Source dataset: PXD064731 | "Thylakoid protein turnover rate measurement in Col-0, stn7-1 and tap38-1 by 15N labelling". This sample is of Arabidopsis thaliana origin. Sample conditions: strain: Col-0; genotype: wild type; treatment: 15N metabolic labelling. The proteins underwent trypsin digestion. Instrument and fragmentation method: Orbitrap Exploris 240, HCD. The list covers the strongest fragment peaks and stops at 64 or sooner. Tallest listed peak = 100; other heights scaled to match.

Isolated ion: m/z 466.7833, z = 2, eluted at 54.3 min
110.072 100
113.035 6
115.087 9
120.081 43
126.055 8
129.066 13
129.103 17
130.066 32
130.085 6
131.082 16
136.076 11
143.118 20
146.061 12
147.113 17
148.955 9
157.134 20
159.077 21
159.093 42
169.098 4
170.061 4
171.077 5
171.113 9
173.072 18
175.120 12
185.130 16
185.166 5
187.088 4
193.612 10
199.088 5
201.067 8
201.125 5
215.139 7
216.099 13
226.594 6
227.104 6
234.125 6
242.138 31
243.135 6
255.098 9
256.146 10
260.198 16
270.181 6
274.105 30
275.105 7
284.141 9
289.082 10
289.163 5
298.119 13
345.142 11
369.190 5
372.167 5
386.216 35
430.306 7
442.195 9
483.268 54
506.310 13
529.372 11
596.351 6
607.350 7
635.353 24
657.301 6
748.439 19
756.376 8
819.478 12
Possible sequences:
1) LAIEAFLR 98%
Modified residues: none; Molecular formula: C44H73N11O11; Theoretical neutral mass: 931.5491 Da; Error: +3.2 ppm; Backbone bonds with an ion: 5 of 7; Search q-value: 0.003; Residues whose order the peaks leave open: A5-L7
Fragment annotation: 120.081 imm(F), 157.134 a_2+, 175.120 y_1+, 185.130 b_2+, 506.310 y_4+, 635.353 y_5+, 748.439 y_6+, 819.478 y_7+